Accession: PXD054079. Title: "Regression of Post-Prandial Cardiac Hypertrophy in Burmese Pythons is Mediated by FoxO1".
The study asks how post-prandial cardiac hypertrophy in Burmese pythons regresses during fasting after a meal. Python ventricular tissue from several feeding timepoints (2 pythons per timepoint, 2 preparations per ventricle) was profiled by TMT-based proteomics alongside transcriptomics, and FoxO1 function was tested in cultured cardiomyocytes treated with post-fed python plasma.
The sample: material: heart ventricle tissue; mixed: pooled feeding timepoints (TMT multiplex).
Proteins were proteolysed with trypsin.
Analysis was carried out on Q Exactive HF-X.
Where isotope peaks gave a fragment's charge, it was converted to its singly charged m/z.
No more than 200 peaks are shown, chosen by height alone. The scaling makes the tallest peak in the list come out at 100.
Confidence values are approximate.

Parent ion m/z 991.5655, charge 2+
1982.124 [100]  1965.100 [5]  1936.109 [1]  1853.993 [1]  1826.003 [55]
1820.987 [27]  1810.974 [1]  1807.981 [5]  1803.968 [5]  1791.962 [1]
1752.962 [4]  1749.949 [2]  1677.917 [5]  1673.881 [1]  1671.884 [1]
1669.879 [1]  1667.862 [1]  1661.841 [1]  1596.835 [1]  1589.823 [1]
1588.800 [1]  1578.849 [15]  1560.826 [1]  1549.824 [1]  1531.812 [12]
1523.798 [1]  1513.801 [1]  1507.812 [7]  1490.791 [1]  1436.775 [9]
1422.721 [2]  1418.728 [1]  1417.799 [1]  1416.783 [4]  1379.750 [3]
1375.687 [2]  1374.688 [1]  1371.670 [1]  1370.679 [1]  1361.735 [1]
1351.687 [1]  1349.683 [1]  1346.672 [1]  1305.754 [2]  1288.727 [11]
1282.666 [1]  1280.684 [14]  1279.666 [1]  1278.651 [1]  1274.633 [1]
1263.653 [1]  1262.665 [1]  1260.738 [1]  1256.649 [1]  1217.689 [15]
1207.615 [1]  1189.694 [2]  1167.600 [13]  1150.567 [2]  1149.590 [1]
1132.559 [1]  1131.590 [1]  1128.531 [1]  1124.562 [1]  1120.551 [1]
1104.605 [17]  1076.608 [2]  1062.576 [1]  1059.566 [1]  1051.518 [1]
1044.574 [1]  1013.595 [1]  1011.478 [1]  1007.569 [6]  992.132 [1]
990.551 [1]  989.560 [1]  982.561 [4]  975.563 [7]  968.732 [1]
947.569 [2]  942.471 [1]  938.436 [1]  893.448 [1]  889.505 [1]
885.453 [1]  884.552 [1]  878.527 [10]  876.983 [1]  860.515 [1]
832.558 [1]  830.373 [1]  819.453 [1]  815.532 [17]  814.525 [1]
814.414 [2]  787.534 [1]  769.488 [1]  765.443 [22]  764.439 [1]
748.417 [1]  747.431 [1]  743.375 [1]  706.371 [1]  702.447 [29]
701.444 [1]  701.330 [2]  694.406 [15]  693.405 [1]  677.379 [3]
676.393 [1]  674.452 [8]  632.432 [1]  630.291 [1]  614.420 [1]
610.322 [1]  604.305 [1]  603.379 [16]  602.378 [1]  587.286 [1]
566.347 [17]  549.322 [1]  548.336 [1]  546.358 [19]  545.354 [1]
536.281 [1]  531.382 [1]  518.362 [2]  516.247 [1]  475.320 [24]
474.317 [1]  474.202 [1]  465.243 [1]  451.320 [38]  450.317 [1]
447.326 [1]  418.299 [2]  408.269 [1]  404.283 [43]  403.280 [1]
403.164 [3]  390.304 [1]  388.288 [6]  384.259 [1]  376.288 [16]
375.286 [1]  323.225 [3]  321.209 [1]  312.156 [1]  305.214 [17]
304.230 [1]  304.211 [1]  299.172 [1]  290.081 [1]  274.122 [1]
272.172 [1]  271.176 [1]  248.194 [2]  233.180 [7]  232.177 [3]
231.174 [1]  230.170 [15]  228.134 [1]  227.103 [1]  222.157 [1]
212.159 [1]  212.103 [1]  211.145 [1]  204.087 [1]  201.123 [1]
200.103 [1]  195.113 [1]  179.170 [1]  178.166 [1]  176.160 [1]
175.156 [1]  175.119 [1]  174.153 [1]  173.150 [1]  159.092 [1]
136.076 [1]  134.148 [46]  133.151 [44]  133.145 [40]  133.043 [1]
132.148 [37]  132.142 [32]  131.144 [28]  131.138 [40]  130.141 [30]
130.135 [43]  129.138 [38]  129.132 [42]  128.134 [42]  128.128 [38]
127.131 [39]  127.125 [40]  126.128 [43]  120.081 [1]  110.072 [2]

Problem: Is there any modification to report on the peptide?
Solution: Yes: a TMTpro tag on the N-terminus, carbamidomethylation on C7 and a TMTpro tag on K13.

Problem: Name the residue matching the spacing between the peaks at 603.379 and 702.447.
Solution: The residue mass of valine (V) is 99.068, which matches the gap of 99.068.

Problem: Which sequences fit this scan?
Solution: [TMTpro]-VAAGVLC[Carbamidomethyl]ELAQDK[TMTpro]
Conf.: 0.99

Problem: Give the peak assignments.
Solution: 451.320 -> y1; 566.347 -> y2; 694.406 -> y3; 765.443 -> y4; 878.527 -> y5; 1007.569 -> y6; 1167.600 -> y7; 1280.684 -> y8; 1379.750 -> y9; 1436.775 -> y10; 1507.812 -> y11; 1578.849 -> y12; 404.283 -> b1; 475.320 -> b2; 546.358 -> b3; 603.379 -> b4; 702.447 -> b5; 815.532 -> b6; 975.563 -> b7; 1104.605 -> b8; 1217.689 -> b9; 1288.727 -> b10; 1416.783 -> b11; 1531.812 -> b12; 548.336 -> y2-H2O; 549.322 -> y2-NH3; 676.393 -> y3-H2O; 677.379 -> y3-NH3; 747.431 -> y4-H2O; 748.417 -> y4-NH3; 860.515 -> y5-H2O; 989.560 -> y6-H2O; 1149.590 -> y7-H2O; 1150.567 -> y7-NH3; 1262.665 -> y8-H2O; 1263.653 -> y8-NH3; 1361.735 -> y9-H2O; 1490.791 -> y11-NH3; 1560.826 -> y12-H2O; 1513.801 -> b12-H2O; 376.288 -> a1; 447.326 -> a2; 518.362 -> a3; 674.452 -> a5; 787.534 -> a6; 947.569 -> a7; 1076.608 -> a8; 1189.694 -> a9; 1260.738 -> a10; 982.561 -> p-H2O²⁺; 1982.124 -> p; 200.103 -> int(AQ); 228.134 -> int(AGV); 274.122 -> int(LC[Carbamidomethyl]); 290.081 -> int(C[Carbamidomethyl]E); 299.172 -> int(AAGV); 403.164 -> int(LC[Carbamidomethyl]E); 474.202 -> int(C[Carbamidomethyl]ELA); 516.247 -> int(LC[Carbamidomethyl]EL); 133.043 -> imm. C(cam); 305.214 -> cleaved tag; 126.128 -> tag reporter; 127.125 -> tag reporter; 127.131 -> tag reporter; 128.128 -> tag reporter; 128.134 -> tag reporter; 129.132 -> tag reporter; 129.138 -> tag reporter; 130.135 -> tag reporter; 130.141 -> tag reporter; 131.138 -> tag reporter; 131.144 -> tag reporter; 132.142 -> tag reporter; 132.148 -> tag reporter; 133.145 -> tag reporter; 133.151 -> tag reporter; 134.148 -> tag reporter; 1417.799 -> b11+i

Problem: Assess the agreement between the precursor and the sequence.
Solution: Using the theoretical m/z of 991.5654, one obtains an error of +0.1 ppm.

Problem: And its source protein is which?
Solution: Catenin beta-1 (CTNNB1, A0A9F2Q4H9), residues 613 to 625 (other genes whose proteins hold it: 1).

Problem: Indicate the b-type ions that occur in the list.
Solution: b1, b2, b3, b4, b5, b6, b7, b8, b9, b10, b11 and b12.

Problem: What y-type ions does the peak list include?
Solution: y1, y2, y3, y4, y5, y6, y7, y8, y9, y10, y11 and y12.